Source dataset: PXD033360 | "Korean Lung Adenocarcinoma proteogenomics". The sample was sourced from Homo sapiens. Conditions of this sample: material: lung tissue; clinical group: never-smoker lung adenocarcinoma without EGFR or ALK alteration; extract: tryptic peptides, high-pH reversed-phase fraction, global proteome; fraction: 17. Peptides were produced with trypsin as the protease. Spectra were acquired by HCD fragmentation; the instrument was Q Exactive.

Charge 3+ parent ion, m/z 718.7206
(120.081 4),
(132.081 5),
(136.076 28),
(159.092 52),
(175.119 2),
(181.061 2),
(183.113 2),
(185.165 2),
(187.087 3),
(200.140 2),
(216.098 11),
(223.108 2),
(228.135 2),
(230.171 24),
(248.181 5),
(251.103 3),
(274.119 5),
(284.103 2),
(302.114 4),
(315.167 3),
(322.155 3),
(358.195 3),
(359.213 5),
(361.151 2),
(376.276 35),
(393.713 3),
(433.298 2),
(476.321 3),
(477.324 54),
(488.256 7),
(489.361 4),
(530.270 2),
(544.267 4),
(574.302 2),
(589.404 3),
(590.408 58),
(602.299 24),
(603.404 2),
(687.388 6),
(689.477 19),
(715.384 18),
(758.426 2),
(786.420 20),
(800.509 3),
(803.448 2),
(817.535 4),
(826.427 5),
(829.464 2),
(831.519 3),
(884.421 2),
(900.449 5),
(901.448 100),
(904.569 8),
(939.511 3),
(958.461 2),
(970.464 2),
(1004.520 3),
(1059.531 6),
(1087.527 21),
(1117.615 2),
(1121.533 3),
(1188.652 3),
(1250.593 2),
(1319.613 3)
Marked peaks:
376.276 → y1
477.324 → y2
590.408 → y3
689.477 → y4
817.535 → y5
904.569 → y6
359.213 → b1
488.256 → b2
602.299 → b3
715.384 → b4
786.420 → b5
901.448 → b6
1087.527 → b7
1250.593 → b8
800.509 → y5-NH3
884.421 → b6-NH3
1319.613 → b9-H2O
574.302 → a3
687.388 → a4
758.426 → a5
1059.531 → a7
200.140 → int. NL-CO
216.098 → int. SQ
223.108 → int. YS-CO
228.135 → int. NL
251.103 → int. YS
274.119 → int. DW-CO
302.114 → int. DW
315.167 → int. SQV
136.076 → imm. Y
159.092 → imm. W
230.171 → tag ion
Peptide matches:
  (tmt)-EENLADWYSQVITK(tmt): 0.99
Modified residues: a TMT 6/10/11-plex tag on the N-terminus and a TMT 6/10/11-plex tag on K14
Chemical formula: C92[13C]8H154N20[15N]2O30
Matched intensity: 85%
Backbone bonds with an ion: 13 of 13
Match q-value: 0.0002
Measured neutral mass: 2153.140 Da